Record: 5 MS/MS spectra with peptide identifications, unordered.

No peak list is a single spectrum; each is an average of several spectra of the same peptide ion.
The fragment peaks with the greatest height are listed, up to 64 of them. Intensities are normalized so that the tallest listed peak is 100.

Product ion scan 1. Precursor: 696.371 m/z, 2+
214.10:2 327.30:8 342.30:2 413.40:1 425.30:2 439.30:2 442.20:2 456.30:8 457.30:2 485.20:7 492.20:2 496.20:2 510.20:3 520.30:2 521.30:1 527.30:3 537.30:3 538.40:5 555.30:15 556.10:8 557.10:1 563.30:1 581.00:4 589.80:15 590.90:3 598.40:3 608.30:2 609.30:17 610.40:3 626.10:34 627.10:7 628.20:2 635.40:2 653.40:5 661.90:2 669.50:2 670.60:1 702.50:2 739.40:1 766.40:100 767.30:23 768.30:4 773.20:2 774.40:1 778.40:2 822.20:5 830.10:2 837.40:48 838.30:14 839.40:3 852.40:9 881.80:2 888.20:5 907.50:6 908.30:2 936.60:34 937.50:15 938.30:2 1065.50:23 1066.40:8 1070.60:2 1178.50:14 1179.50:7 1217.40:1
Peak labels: 485.20: y3, 766.40: y6, 837.40: y7, 936.60: y8, 1065.50: y9, 1178.50: y10, 589.80: y10 2+, 327.30: b3, 456.30: b4, 555.30: b5, 626.10: b6, 907.50: b9, 439.30: b4-NH3, 537.30: b5-H2O, 608.30: b6-H2O, 609.30: b6-NH3, 527.30: a5, 598.40: a6, 457.30: b4 13C, 610.40: b6-NH3 13C, 627.10: b6 13C, 767.30: y6 13C, 838.30: y7 13C, 937.50: y8 13C, 1066.40: y9 13C, 1179.50: y10 13C
Top hit: NVIEVAPLAYM(+15.99)R [almost certain]
Matched intensity: 81%
Bonds covered: 6 of 11
Protein match: PhoH-like protein (ybeZ, P0A9K3)
Taxon: Escherichia coli
Stretches of unproven order: N1-V2, P7-A9, Y10-R12

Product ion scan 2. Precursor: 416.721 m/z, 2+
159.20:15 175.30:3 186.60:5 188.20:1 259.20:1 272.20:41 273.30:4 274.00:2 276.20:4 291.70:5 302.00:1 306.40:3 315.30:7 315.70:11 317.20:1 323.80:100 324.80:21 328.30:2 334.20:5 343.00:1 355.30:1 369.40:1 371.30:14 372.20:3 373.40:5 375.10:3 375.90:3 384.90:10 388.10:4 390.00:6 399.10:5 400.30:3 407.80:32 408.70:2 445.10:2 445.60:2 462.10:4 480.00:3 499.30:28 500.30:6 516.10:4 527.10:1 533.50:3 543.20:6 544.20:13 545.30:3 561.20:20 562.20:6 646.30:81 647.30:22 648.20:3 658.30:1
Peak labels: 272.20: y2, 371.30: y3, 499.30: y4, 646.30: y5, 323.80: y5 2+, 334.20: b3, 561.20: b5, 658.30: b6, 445.10: b4-NH3, 543.20: b5-H2O, 544.20: b5-NH3, 159.20: a2, 407.80: precursor-H2O 2+, 372.20: y3 13C, 500.30: y4 13C, 545.30: b5-NH3 13C, 562.20: b5 13C, 647.30: y5 13C
Top hit: SVM(+15.99)QVPR [almost certain]
Matched intensity: 75%
Bonds covered: 5 of 6
Protein match: Large ribosomal subunit protein uL5 (rplE, P62399)
Taxon: Escherichia coli
Stretches of unproven order: S1-V2

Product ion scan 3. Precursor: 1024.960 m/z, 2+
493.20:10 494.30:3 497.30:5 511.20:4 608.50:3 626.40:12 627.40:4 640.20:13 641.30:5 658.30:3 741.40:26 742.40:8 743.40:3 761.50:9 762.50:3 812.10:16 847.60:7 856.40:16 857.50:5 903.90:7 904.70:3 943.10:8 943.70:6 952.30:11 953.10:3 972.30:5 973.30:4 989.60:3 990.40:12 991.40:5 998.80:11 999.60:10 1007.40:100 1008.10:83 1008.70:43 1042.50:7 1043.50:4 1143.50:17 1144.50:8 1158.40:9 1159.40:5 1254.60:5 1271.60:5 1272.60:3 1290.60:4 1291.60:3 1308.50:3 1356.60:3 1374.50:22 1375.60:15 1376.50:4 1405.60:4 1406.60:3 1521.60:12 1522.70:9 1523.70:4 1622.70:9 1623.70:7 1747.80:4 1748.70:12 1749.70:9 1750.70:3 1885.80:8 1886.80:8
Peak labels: 497.30: y4, 626.40: y5, 741.40: y6, 856.40: y7, 1042.50: y8, 1143.50: y9, 1271.60: y10, 1374.50: y11, 1521.60: y12, 761.50: y12 2+, 1622.70: y13, 812.10: y13 2+, 847.60: y14 2+, 903.90: y15 2+, 1007.40: b9, 1308.50: b11, 1254.60: y10-NH3, 1356.60: y11-H2O, 511.20: b5-NH3, 658.30: b6-NH3, 989.60: b9-H2O, 990.40: b9-NH3, 1290.60: b11-H2O, 1405.60: b12-H2O, 1747.80: b15-H2O, 1748.70: b15-NH3, 1885.80: b16-NH3, 627.40: y5 13C, 742.40: y6 13C, 857.50: y7 13C, 991.40: b9-NH3 13C, 1043.50: y8 13C, 1144.50: y9 13C, 1272.60: y10 13C, 1375.60: y11 13C, 1522.70: y12 13C, 1623.70: y13 13C, 1749.70: b15-NH3 13C, 1886.80: b16-NH3 13C
Top hit: QNLATFCQTWDDENVHK [almost certain]
Matched intensity: 62%
Bonds covered: 12 of 16
Stretches of unproven order: Q1-N2, N14-K17

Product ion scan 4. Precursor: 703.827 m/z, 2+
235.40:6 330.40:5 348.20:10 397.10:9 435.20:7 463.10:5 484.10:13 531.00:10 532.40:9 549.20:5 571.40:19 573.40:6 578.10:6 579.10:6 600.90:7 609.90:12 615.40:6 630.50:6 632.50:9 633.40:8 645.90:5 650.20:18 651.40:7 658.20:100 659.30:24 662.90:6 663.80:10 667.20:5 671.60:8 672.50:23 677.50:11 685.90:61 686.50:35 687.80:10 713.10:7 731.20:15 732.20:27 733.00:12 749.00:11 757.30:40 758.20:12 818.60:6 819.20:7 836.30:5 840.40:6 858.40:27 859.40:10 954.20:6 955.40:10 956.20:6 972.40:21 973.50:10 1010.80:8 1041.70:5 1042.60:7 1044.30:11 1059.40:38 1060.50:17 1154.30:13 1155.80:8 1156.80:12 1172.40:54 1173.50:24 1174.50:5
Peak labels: 397.10: y3, 484.10: y4, 658.20: y6, 757.30: y7, 858.40: y8, 972.40: y9, 1059.40: y10, 1172.40: y11, 348.20: b3, 435.20: b4, 549.20: b5, 650.20: b6, 836.30: b8, 840.40: y8-H2O, 955.40: y9-NH3, 731.20: b7-H2O, 732.20: b7-NH3, 819.20: b8-NH3, 659.30: y6 13C, 758.20: y7 13C, 859.40: y8 13C, 973.50: y9 13C, 1060.50: y10 13C, 1173.50: y11 13C
Top hit: SM(+15.99)LSNTVSSSSYK [almost certain]
Matched intensity: 55%
Bonds covered: 9 of 12
Protein match: Flagellar hook-associated protein 2 (fliD, P24216)
Taxon: Escherichia coli
Stretches of unproven order: S1-M2, S11-K13

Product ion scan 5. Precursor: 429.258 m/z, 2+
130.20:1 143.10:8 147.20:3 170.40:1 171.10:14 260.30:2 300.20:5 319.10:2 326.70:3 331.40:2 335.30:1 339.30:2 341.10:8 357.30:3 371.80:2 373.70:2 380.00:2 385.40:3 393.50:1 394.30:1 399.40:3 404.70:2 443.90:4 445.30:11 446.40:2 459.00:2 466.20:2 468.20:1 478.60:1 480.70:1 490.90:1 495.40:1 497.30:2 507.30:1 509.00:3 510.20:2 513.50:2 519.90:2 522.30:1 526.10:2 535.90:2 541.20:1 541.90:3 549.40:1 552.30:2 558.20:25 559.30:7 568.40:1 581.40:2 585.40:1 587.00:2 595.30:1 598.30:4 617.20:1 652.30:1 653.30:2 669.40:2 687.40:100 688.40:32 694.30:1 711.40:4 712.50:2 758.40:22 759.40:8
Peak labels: 147.20: y1, 260.30: y2, 445.30: y4, 558.20: y5, 687.40: y6, 758.40: y7, 171.10: b2, 300.20: b3, 598.30: b6, 711.40: b7, 143.10: a2, 446.40: y4 13C, 559.30: y5 13C, 688.40: y6 13C, 712.50: b7 13C, 759.40: y7 13C
Top hit: VAEINALK [almost certain]
Matched intensity: 73%
Bonds covered: 6 of 7
Protein match: Uncharacterized protein YbiU (ybiU, P75791)
Taxon: Escherichia coli
Stretches of unproven order: N5-A6

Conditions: The specimen is from Escherichia coli. For these spectra the fragmentation method was CID. Low-resolution MS/MS; allow 0.5 m/z on fragment masses.